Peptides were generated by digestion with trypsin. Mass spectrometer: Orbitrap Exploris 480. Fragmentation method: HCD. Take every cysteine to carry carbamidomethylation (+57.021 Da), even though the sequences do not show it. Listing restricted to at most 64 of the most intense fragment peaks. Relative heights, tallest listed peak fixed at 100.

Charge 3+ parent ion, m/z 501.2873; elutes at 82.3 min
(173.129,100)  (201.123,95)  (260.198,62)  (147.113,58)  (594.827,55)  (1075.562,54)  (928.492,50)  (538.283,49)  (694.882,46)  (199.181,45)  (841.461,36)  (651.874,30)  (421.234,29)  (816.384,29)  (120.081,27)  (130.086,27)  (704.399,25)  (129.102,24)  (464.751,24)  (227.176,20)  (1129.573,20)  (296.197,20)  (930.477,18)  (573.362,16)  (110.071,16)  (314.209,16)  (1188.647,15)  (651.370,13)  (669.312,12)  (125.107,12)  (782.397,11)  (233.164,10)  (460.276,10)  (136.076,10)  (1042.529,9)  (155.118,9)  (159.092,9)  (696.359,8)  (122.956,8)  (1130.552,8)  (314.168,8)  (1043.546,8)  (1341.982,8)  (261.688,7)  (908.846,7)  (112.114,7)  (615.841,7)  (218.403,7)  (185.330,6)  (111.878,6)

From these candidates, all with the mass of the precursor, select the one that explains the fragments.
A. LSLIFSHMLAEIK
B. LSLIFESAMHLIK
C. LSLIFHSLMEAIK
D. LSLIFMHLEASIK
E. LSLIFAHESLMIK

Option A. The b and y ions that match come to 17 for A, 13 for B, 14 for C, 12 for D and 12 for E.

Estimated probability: 85%
Close rivals: LSLIFSHMLAELK, probability 10%
Fragment annotation, assuming the first: 110.071 imm H, 120.081 imm F, 129.102 y1-H2O, 130.086 y1-NH3, 147.113 y1, 173.129 a2, 199.181 internal LI-CO, 201.123 b2, 227.176 internal LI, 260.198 y2, 296.197 b3-H2O, 314.209 b3, 421.234 y7++, 460.276 y4, 464.751 y8++, 538.283 y9++, 573.362 y5, 594.827 y10++, 651.370 y11++, 694.882 y12++, 704.399 y6, 841.461 y7, 928.492 y8, 1075.562 y9, 1188.647 y10